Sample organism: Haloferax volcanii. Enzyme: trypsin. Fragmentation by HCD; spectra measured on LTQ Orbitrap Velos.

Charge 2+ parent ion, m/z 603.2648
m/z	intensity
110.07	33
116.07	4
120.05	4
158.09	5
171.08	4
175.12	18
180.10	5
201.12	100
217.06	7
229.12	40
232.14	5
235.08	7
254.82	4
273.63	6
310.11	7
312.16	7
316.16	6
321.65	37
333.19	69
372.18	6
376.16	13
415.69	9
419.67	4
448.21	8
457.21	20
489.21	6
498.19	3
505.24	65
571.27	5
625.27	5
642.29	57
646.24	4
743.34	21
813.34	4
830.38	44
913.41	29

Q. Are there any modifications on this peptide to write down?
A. Yes, it is modified: oxidation on M3.

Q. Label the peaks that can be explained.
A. y1 175.12, y2 232.14, y3 333.19, y5 505.24, y6 642.29, y6 2+ 321.65, y7 743.34, y7 2+ 372.18, y8 830.38, y8 2+ 415.69, b2 229.12, b3 376.16, y1-NH3 158.09, y3-NH3 316.16, y6-NH3 625.27, y8-NH3 813.34, y9-CH4SO 913.41, b3-CH4SO 312.16, a2 201.12, precursor-CH4SO 2+ 571.27, M[Oxidation]S-H2O internal 217.06, M[Oxidation]S internal 235.08, HGD internal 310.11, imm H 110.07

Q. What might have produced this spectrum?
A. DLM[Oxidation]STHGDTGR - high, 99%